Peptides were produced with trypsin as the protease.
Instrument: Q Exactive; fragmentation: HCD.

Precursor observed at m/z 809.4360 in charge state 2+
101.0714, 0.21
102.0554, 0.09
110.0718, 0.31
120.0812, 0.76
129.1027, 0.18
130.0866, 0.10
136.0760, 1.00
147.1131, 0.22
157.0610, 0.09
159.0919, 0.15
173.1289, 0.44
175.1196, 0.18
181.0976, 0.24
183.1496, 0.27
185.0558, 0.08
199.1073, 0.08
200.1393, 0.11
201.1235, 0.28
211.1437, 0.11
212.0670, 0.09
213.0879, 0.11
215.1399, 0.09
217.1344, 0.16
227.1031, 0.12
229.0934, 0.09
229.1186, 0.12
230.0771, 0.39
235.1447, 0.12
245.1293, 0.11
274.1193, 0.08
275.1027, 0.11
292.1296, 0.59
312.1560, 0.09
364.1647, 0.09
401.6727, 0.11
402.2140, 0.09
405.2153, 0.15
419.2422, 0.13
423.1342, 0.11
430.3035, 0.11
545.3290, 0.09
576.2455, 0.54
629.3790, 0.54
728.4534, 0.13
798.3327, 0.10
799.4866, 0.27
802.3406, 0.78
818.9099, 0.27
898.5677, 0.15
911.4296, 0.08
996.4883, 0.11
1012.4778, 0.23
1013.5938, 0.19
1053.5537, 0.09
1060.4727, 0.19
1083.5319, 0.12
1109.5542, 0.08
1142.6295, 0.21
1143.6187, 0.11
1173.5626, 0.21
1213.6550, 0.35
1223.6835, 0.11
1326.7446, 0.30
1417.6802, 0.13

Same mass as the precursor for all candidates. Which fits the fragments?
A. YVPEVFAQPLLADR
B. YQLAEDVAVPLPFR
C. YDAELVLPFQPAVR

Best fit: B

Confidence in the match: high, 99%
Fragment assignments: 175.1196 -> y1, 419.2422 -> y3, 629.3790 -> y5, 728.4534 -> y6, 799.4866 -> y7, 898.5677 -> y8, 1013.5938 -> y9, 1142.6295 -> y10, 1213.6550 -> y11, 1326.7446 -> y12, 292.1296 -> b2, 405.2153 -> b3, 402.2140 -> y3-NH3, 274.1193 -> b2-H2O, 275.1027 -> b2-NH3, 101.0714 -> immonium Q, 102.0554 -> immonium E, 120.0812 -> immonium F, 136.0760 -> immonium Y